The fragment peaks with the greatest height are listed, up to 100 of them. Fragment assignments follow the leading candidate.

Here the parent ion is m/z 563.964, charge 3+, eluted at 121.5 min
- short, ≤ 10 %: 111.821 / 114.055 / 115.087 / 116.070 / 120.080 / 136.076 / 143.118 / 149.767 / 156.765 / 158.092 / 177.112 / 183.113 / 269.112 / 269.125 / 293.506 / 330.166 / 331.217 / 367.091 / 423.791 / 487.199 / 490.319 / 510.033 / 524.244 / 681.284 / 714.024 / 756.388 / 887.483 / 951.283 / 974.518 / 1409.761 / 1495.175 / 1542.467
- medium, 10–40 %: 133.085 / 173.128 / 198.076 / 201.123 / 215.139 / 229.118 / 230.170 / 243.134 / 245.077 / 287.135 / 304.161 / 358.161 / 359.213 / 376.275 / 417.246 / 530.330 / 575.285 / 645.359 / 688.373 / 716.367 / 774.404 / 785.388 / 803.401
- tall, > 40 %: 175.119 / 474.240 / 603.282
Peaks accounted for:
158.092 y1-NH3
173.128 int(IS-CO)
175.119 y1
183.113 int(IS-H2O)
201.123 int(IS)
215.139 int(EI-CO)
229.118 int(DL)
230.170 intact tag
243.134 int(EI)
245.077 int(DE)
287.135 y2-NH3
304.161 y2
330.166 int(EIS)
331.217 a1
358.161 int(DEI)
359.213 b1
417.246 y3
474.240 b2
530.330 y4
575.285 a3
603.282 b3
645.359 y5
688.373 a4
716.367 b4
756.388 y6-H2O
774.404 y6
785.388 b5-H2O
803.401 b5
887.483 y7
974.518 y8
Candidate peptides:
- (tmt)-EDEISLEDLIER [confident]
Modifications: a TMT 6/10/11-plex tag on the N-terminus; Matched intensity: 77%; Backbone bonds with an ion: 11 of 11; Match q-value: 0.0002; Source protein: Zinc finger CCCH domain-containing protein 15 (ZC3H15, Q8WU90); Position in protein: 227-238; Organism: Homo sapiens; Observed mass: 1688.870 Da

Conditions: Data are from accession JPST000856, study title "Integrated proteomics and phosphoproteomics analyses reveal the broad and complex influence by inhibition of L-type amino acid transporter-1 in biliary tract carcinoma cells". The sample was taken from Homo sapiens. The digestion used trypsin. Instrument of acquisition: Q Exactive.